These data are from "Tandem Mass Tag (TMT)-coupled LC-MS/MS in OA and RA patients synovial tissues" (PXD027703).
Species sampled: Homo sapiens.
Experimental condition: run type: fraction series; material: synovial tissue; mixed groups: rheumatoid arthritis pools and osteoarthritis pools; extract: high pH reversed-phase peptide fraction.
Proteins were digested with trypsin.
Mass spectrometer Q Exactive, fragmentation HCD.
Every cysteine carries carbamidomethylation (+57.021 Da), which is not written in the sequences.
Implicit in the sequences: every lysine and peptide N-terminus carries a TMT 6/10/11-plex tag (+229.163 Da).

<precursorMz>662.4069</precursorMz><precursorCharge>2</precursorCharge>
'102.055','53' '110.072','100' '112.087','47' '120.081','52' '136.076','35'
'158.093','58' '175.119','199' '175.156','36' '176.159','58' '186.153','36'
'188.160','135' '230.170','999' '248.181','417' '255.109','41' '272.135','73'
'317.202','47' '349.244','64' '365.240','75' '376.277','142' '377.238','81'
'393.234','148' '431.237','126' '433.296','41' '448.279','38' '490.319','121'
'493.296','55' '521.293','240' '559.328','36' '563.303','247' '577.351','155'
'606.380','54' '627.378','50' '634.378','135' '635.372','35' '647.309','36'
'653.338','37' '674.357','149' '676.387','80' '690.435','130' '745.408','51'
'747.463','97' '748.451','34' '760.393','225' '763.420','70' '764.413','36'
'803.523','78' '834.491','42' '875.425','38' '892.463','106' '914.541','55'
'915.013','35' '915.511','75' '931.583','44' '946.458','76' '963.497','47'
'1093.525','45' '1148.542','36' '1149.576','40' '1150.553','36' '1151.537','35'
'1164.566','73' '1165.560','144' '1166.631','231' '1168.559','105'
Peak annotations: 136.076 [imm. Y], 230.170 [tag ion], 365.240 [a1], 376.277 [y1], 393.234 [b1], 490.319 [y2], 493.296 [a2], 521.293 [b2], 577.351 [y3], 606.380 [a3], 634.378 [b3], 690.435 [y4], 747.463 [b4], 803.523 [y5], 834.491 [b5], 931.583 [y6]
Best hit: YQILSNK
Posterior probability: 98%
Other possibilities: none in contention
Mods: only the fixed ones
Calculated mass: 1322.7964 Da
Precursor error: +2.2 ppm
Intensity explained: 39%
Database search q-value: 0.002
Residues the ladder does not order: none